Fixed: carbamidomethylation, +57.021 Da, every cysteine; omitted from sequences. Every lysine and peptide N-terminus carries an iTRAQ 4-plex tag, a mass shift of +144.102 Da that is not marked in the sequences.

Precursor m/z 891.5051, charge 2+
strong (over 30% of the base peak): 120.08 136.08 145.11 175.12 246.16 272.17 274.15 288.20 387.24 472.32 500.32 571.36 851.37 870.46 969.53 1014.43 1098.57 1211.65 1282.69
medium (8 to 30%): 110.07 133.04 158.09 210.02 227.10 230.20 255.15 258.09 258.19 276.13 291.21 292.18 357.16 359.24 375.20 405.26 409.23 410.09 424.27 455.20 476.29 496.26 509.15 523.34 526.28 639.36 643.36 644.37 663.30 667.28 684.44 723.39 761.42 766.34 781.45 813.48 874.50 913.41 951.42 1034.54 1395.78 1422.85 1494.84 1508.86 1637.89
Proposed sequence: ELLALEVFQVSHPR
Match confidence: 99%
PTMs: only the fixed ones
Chemical formula: C79[13C]3H132N21[15N]O22
Mass error: -0.1 ppm
Explained intensity: 63%
Bonds covered: 12 of 13
Source protein: Maleylacetoacetate isomerase (Gstz1, Q9WVL0)
Protein's organism: Mus musculus
Stretches of unproven order: Q9-V10
Peak annotations: {"y(1)": 175.12, "y(2)": 272.17, "y(3)": 409.23, "y(4)": 496.26, "y(6)": 723.39, "y(7)": 870.46, "y(8)": 969.53, "y(9)": 1098.57, "y(10)": 1211.65, "y(11)": 1282.69, "y(12)": 1395.78, "y(13)": 1508.86, "b(1)": 274.15, "b(2)": 387.24, "b(3)": 500.32, "b(4)": 571.36, "b(5)": 684.44, "b(6)": 813.48, "y(1)-NH3": 158.09, "y(2)-NH3": 255.15, "a(1)": 246.16, "a(2)": 359.24, "a(3)": 472.32, "internal-FQ": 276.13, "internal-VFQ": 375.20, "imm. H": 110.07, "imm. F": 120.08, "cleaved tag": 145.11}

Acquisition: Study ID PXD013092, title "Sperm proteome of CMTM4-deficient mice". The biological material was derived from Mus musculus. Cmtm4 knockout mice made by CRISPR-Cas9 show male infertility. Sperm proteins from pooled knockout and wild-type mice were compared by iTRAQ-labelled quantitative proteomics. The sample: material: sperm; itraq mix: Cmtm4 knockout and wild type. The protease here was trypsin. Recorded on Q Exactive.